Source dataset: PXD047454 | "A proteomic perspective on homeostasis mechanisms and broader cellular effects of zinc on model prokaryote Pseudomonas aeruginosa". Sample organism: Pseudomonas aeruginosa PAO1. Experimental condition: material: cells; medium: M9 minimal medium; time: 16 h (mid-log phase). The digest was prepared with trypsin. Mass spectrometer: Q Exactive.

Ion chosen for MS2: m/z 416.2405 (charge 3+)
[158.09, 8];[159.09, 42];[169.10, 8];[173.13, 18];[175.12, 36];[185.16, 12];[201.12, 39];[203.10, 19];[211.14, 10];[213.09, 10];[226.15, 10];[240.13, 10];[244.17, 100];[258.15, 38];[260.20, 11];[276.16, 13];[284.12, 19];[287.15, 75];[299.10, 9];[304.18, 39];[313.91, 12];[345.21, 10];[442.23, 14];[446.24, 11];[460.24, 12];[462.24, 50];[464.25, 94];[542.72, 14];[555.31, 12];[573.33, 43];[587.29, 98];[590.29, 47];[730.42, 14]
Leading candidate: KYTAPLLDTPK (confidence 0.99)
PTMs: none
Chemical formula: C58H95N13O17
Calculated mass: 1245.6969 Da
Matched intensity: 32%
From protein: Probable TonB-dependent siderophore receptor PiuA (piuA, G3XCY8)
Taxon: Pseudomonas aeruginosa
Measured neutral mass: 1245.700 Da
Peak labels: 226.15 is y2-18 | 244.17 is y2 | 345.21 is y3 | 442.23 is y4-18 | 446.24 is b4-18 | 460.24 is y4 | 464.25 is b4 | 555.31 is y5-18 | 573.33 is y5